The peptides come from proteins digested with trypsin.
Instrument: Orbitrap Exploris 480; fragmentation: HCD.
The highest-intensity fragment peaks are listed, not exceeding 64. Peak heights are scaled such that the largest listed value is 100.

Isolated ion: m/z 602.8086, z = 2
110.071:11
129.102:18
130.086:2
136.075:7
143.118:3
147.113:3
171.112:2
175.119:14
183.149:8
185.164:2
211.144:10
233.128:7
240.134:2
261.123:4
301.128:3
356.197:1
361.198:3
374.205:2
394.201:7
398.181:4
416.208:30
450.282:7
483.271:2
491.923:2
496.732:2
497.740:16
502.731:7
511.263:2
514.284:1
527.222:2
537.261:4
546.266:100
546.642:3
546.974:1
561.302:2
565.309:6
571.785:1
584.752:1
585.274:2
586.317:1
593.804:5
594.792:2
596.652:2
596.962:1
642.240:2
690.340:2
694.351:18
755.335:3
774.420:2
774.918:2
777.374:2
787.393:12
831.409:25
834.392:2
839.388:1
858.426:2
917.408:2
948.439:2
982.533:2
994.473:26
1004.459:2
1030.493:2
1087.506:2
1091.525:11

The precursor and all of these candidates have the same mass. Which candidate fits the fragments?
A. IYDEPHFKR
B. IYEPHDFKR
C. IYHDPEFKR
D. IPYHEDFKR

D. Matched b and y ions per candidate: 6 for A, 7 for B, 6 for C and 15 for D.

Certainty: 99%
Labelled peaks:
immonium H: 110.071
immonium Y: 136.075
y1+: 175.119
a2+: 183.149
b2+: 211.144
int(PY-CO): 233.128
int(PY): 261.123
int(YH): 301.128
b3-H2O+: 356.197
b3+: 374.205
int(PYH): 398.181
y6++: 416.208
y3+: 450.282
a4+: 483.271
y7++: 497.740
b4+: 511.263
int(PYHE): 527.222
y8-H2O++: 537.261
y8++: 546.266
y4+: 565.309
parent-H2O++: 593.804
y5+: 694.351
b6+: 755.335
y6+: 831.409
y7+: 994.473
b8+: 1030.493
y8+: 1091.525